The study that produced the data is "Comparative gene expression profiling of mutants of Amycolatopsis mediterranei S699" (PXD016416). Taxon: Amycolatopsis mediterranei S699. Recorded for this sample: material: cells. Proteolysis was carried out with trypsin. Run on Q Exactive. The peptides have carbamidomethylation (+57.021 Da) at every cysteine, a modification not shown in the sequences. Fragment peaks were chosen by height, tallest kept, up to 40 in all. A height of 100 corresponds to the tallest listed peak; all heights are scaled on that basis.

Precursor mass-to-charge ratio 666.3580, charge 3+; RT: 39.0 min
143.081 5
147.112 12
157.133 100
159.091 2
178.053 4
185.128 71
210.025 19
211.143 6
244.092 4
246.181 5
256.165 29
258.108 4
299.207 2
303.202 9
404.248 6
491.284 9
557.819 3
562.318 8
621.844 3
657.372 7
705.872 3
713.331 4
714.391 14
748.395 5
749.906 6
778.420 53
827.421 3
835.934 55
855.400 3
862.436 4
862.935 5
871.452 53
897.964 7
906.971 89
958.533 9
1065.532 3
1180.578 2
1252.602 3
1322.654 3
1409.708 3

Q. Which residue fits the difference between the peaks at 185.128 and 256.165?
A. The gap comes to 71.037. The residue that fits is alanine (A), residue mass 71.037.

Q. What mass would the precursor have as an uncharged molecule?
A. By the relation M = (m/z − 1.00728) × 3, M is 1996.052 Da.

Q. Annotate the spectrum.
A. y1+ +K = 147.112, y2+ +V = 246.181, y3+ +G = 303.202, y4+ +T = 404.248, y5+ +S = 491.284, y6+ +A = 562.318, y7+ +W = 748.395, y9+ +PL = 958.533, y10++ +R = 557.819, y11++ +Q = 621.844, y12++ +A = 657.372, y13++ +N = 714.391, y14++ +A = 749.906, y15++ +G = 778.420, y16++ +D = 835.934, y17++ +A = 871.452, y18++ +A = 906.971, b2+ +AL = 185.128, b3+ +A = 256.165, y13-NH3++ = 705.872, y16-NH3++ = 827.421, y17-NH3++ = 862.935, y18-H2O++ = 897.964, a2+ = 157.133, internal AA = 143.081, internal PL = 211.143, internal ADG = 244.092, internal AAD = 258.108, W immonium = 159.091

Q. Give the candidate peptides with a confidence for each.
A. ALAADGANAQRPLWASTGVK
Confidence: 0.99